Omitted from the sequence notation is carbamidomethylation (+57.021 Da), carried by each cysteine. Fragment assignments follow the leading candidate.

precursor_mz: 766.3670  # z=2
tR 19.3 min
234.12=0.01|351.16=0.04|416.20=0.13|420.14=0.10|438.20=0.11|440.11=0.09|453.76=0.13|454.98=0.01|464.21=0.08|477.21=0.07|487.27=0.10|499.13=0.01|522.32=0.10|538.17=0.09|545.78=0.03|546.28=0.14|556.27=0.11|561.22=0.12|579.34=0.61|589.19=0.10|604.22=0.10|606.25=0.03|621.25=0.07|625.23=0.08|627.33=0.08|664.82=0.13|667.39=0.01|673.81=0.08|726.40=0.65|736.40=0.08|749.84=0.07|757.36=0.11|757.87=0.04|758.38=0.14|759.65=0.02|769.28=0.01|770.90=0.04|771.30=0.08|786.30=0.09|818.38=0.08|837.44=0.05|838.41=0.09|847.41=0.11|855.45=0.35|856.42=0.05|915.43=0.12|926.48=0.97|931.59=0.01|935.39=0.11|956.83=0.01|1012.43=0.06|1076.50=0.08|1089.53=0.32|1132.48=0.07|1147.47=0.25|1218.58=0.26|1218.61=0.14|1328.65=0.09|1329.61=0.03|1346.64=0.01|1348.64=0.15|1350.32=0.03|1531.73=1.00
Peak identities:
  522.32 y4
  579.34 y5
  606.25 b5
  664.82 y11-H2O++
  673.81 y11++
  726.40 y6
  757.36 precursor-H2O++
  837.44 y7-H2O
  838.41 y7-NH3
  855.45 y7
  926.48 y8
  935.39 b8-H2O
  1089.53 y9
  1147.47 b10
  1218.58 y10
  1328.65 y11-H2O
  1329.61 y11-NH3
  1346.64 y11
Potential peptides:
  GQQEYAEFGHLPR - 99%
Theoretical neutral mass: 1530.7215 Da; Error: -1.4 ppm; Cleavages seen: 9 of 12; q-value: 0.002; Measured neutral mass: 1530.719 Da

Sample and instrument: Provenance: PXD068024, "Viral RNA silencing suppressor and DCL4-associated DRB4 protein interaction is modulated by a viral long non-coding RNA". Sample origin: Nicotiana benthamiana. Recorded for this sample: material: leaf; treatment: TurboID-EYFP-p14 (bait); extract: streptavidin enrichment of biotinylated proteins; dose: 200 µM biotin; time: 40 h post-infiltration plus 6 h biotin; method: timsTOF Pro 2, DDA. The peptides come from proteins digested with trypsin.